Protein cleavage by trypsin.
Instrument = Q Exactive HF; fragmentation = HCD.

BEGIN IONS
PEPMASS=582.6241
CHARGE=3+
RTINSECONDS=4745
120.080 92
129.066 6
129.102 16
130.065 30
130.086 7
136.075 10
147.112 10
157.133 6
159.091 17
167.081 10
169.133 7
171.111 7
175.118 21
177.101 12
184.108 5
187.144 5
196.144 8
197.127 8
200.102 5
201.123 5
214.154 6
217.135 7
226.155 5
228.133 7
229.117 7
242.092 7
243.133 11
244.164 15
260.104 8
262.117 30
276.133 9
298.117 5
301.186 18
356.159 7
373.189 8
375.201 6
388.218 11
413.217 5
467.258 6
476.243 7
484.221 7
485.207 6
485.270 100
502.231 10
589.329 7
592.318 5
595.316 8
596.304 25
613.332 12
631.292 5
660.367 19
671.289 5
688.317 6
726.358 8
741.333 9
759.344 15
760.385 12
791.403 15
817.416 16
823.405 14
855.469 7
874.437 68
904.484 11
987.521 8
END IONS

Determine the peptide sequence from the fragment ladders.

With m/z 582.6241 and charge 3+, the precursor has a neutral mass of 1744.850 Da.

Here is the y series, read from the C-terminus and starting from water plus a proton (19.018):
y1 147.112: +128.094 = K
y2 244.164: +97.052 = P
y3 301.186: +57.022 = G
y4 388.218: +87.032 = S
y5 485.270: +97.052 = P
y6 613.332: +128.062 = Q
y8 817.416: +204.084 = a gap (could be F + G, in either order)
y9 874.437: +57.021 = G
y10 987.521: +113.084 = L/I
Between the last y ion and the whole peptide (MH+): 758.34 = an unresolved gap

b ions in order from the N-terminus, measured from a proton (1.007):
b2 260.104: +259.097 = a gap (could be C(+57.02) + V, or M + Q, in either order)
b3 373.189: +113.085 = L/I
b4 502.231: +129.042 = E
b5 688.317: +186.086 = W
b6 759.344: +71.027 = A

The steps fix <259.097>LEWALG<204.084>QPSGPK, where a mass stands for residues that they leave open. I and L are not distinguished.

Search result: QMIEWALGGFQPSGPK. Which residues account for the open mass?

QM accounts for the 259.097 gap (calc. 259.099).
GF accounts for the 204.084 gap (calc. 204.090).
Total: 1744.861 Da calculated, 1744.850 Da from the precursor.

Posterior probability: 99%
Peak identities: imm F (120.08); y1-H2O (129.10); y1-NH3 (130.09); y1 (147.11); imm W (159.09); internal LG (171.11); y2-H2O (226.16); internal LGG (228.13); b2-H2O (242.09); internal IE (243.13); y2 (244.16); b2 (260.10); internal GGF (262.12); internal FQ (276.13); y3 (301.19); b3-NH3 (356.16); b3 (373.19); internal LGGF (375.20); y4 (388.22); y5-H2O (467.26); b4-H2O (484.22); b4-NH3 (485.21); y5 (485.27); b4 (502.23); y6-H2O (595.32); y6-NH3 (596.30); y6 (613.33); b5-NH3 (671.29); b5 (688.32); b6-H2O (741.33); b6 (759.34); y8 (817.42); y9 (874.44); y10 (987.52)